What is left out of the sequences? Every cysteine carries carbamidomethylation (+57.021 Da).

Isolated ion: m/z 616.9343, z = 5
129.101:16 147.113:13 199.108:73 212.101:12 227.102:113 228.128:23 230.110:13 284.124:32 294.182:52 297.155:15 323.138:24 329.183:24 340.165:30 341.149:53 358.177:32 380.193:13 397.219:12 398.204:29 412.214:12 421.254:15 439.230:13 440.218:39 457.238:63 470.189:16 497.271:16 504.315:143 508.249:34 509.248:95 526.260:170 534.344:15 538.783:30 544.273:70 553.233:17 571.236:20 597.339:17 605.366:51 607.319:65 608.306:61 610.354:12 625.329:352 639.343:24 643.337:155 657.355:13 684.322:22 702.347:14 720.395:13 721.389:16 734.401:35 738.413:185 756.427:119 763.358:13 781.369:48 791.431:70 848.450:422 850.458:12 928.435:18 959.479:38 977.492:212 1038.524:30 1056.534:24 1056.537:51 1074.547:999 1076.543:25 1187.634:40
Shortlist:
1) HLAVLNGAVVSTPHYSPGLLIEKSDAYTK	about even
Observed mass: 3079.635 Da
Identified fragments:
129.101 16 y1-H2O
147.113 13 y1
199.108 73 none
212.101 12 none
227.102 113 none
228.128 23 none
230.110 13 none
284.124 32 none
294.182 52 none
297.155 15 none
323.138 24 none
329.183 24 none
340.165 30 none
341.149 53 none
358.177 32 none
380.193 13 none
397.219 12 none
398.204 29 y7-NH3²⁺
412.214 12 none
421.254 15 b4
439.230 13 none
440.218 39 none
457.238 63 none
470.189 16 none
497.271 16 none
504.315 143 none
508.249 34 none
509.248 95 none
526.260 170 none
534.344 15 b5
538.783 30 none
544.273 70 none
553.233 17 none
571.236 20 none
597.339 17 none
605.366 51 none
607.319 65 none
608.306 61 none
610.354 12 none
625.329 352 none
639.343 24 none
643.337 155 none
657.355 13 none
684.322 22 y6
702.347 14 none
720.395 13 none
721.389 16 none
734.401 35 none
738.413 185 none
756.427 119 none
763.358 13 none
781.369 48 none
791.431 70 none
848.450 422 none
850.458 12 none
928.435 18 none
959.479 38 none
977.492 212 none
1038.524 30 none
1056.534 24 none
1056.537 51 none
1074.547 999 none
1076.543 25 none
1187.634 40 none

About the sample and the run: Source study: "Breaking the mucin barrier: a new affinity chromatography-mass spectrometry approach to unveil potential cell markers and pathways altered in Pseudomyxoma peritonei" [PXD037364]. Species listed for the study: Homo sapiens and Trypanosoma cruzi cruzi. Digested with trypsin. The data come from TripleTOF 6600.